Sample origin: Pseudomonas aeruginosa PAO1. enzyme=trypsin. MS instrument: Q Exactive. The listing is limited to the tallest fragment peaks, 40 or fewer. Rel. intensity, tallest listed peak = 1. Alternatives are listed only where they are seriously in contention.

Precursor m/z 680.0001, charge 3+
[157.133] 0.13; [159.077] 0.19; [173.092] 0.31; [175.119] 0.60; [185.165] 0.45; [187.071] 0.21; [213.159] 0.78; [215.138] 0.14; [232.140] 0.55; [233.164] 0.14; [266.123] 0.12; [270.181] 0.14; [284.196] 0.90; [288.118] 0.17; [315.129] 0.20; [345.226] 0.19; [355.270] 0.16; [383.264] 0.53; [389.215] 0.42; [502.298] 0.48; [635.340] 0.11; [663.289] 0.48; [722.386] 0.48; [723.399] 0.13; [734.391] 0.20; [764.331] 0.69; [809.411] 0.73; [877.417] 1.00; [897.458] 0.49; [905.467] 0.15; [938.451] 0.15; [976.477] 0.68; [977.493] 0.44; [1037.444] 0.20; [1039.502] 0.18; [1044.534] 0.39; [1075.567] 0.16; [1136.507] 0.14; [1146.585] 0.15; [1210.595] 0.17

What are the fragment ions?
y1 175.119; y3 389.215; y4 502.298; y6 722.386; y7 809.411; y8 938.451; y9 1039.502; b2 173.092; b3 288.118

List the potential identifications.
TADYLHQGLTESGYIVDR
Confidence: 99%

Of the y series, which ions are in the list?
y1, y3, y4, y6, y7, y8 and y9.

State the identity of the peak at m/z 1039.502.
The peak at m/z 1039.502 is assigned to y9, which represents the last 9 residues (TESGYIVDR), charge 1+.

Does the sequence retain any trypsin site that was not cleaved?
No.